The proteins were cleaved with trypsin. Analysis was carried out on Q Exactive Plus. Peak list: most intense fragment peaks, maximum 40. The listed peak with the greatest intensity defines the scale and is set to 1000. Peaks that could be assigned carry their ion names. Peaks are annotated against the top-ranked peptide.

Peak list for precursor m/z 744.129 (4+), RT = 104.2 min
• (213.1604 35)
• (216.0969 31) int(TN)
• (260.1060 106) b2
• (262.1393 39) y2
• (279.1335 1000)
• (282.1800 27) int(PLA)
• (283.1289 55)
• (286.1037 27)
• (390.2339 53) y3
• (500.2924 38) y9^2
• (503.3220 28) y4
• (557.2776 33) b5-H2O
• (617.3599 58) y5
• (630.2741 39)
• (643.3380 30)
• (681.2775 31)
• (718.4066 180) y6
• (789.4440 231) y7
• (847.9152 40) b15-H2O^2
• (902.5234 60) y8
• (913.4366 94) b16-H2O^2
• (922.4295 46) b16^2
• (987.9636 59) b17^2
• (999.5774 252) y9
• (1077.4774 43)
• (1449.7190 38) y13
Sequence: MQTTIKENVDNLHTSMMPLATNLKDK, fairly high, 90%
Modified residues: none | Calculated mass: 2972.4769 Da | Neutral mass: 2972.487 Da | Residues the ladder does not order: M1-Q2, T3-H13, T14-M16, D25-K26